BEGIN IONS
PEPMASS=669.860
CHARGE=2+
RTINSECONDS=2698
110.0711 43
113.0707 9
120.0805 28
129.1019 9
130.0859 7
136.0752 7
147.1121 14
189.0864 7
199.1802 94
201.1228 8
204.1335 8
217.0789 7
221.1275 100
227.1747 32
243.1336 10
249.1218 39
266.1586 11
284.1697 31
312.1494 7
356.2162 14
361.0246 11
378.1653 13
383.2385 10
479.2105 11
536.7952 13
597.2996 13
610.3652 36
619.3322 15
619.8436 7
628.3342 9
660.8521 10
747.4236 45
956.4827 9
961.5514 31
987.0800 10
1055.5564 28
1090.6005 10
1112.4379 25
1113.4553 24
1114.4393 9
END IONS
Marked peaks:
  147.1121 y1 +K
  284.1697 y2 +H
  383.2385 y3 +V
  610.3652 y5 +NL
  747.4236 y6 +H
  961.5514 y8 +TL
  1090.6005 y9 +E
  619.3322 y10 2+ +F
  249.1218 b2 +TF
  378.1653 b3 +E
  479.2105 b4 +T
  956.4827 b8
  1055.5564 b9 +V
  129.1019 y1-H2O
  130.0859 y1-NH3
  266.1586 y2-H2O
  536.7952 y9-H2O 2+
  221.1275 a2
  660.8521 precursor-H2O 2+
  110.0711 imm(H)
  120.0805 imm(F)
Proposed sequence: TFETLHNLVHK
Estimated confidence: confident, 99%
Other contenders: none found
Modified residues: none
Formula: C61H95N17O17
Calculated monoisotopic mass: 1337.7092 Da
Matched intensity: 62%
Backbone bonds with an ion: 9 of 10
From protein: Protein canopy homolog 3 (CNPY3, Q9BT09)
Position in protein: 129-139
Organism: Homo sapiens
Residues the ladder does not order: N7-L8

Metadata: The sample was prepared from Homo sapiens. The fragments were produced by HCD.